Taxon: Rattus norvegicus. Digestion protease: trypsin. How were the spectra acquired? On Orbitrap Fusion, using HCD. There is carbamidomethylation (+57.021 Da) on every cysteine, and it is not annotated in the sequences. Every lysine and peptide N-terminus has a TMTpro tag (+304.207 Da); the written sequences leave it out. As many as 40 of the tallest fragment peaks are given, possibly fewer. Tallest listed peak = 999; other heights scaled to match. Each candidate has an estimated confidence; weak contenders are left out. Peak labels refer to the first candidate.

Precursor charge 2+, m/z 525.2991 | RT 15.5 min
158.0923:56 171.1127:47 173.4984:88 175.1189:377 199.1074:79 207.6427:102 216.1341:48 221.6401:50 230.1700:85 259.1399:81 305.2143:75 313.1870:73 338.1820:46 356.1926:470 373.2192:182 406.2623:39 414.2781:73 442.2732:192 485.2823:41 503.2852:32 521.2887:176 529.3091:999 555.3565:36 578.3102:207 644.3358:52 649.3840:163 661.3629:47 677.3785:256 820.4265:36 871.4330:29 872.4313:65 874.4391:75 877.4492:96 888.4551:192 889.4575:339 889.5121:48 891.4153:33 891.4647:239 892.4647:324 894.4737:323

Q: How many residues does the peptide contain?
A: 7 residues long.

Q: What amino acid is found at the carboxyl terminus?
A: Arginine (R).

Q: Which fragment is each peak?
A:
529.3091,y5+
356.1926,y3-NH3+
175.1189,y1+
677.3785,b4+
578.3102,b3+
373.2192,y3+
521.2887,b2+
649.3840,a4+
259.1399,y2-NH3+
199.1074,int(PT)
305.2143,cleaved tag
158.0923,y1-NH3+
644.3358,y6+
171.1127,int(PT-CO)
406.2623,b1+

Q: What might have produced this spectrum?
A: TDGVPTR (95%)

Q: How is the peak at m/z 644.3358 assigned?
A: m/z 644.3358, ion y6+, the last 6 residues (DGVPTR), charge 1+.